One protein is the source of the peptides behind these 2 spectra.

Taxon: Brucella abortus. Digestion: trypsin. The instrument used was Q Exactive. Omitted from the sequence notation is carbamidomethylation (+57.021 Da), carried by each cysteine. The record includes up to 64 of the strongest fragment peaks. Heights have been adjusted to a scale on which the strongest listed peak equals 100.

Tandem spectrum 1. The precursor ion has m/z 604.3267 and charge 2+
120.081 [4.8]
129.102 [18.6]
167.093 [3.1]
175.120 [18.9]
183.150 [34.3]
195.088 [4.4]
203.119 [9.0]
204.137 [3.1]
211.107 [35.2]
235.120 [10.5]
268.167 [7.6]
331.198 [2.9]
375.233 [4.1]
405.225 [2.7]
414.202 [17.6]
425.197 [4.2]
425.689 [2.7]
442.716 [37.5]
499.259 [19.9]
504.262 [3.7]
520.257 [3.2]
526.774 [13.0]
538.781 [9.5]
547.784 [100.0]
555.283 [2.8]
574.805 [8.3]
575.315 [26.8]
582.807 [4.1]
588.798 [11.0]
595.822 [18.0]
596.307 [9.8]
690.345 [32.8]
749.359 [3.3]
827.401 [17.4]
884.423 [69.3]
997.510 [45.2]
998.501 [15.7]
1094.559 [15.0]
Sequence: IPLGHDAETVR, secure
Fragment annotation: GH-CO internal = 167.093, y1 = 175.120, a2 = 183.150, GH internal = 195.088, PLG internal = 268.167, y3 = 375.233, PLGH internal = 405.225, y7^2 = 414.202, y8^2 = 442.716, y9^2 = 499.259, y10-H2O^2 = 538.781, y10^2 = 547.784, y5 = 575.315, y6 = 690.345, y7 = 827.401, y8 = 884.423, y9 = 997.510, y10 = 1094.559

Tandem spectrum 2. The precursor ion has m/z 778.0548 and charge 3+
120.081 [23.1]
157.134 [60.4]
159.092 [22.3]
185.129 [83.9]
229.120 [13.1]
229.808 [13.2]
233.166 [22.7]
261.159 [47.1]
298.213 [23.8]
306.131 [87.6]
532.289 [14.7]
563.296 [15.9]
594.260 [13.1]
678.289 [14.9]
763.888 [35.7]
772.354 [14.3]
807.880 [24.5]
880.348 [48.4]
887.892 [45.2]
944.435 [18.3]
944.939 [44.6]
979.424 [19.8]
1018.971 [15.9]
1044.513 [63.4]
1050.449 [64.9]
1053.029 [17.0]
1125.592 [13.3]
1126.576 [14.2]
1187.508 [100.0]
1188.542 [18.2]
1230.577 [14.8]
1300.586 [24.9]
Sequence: ALLFLCAGSVIHAVSDEQDMR, secure
Fragment annotation: imm F = 120.081, a2 = 157.134, b2 = 185.129, LF-CO internal = 233.166, LF internal = 261.159, b3 = 298.213, y10^2 = 594.260, y5 = 678.289, y14^2 = 772.354, y15^2 = 807.880, y7 = 880.348, y16^2 = 887.892, y17^2 = 944.435, y8 = 979.424, y9 = 1050.449, y10 = 1187.508, y11 = 1300.586

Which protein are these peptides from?
NADH-ubiquinone oxidoreductase chain 5 (nuoL, Q57DU0).

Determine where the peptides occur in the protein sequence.
IPLGHDAETVR (51-61), ALLFLCAGSVIHAVSDEQDMR (359-379).

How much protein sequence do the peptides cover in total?
In residues: 32 of 661, or 5%.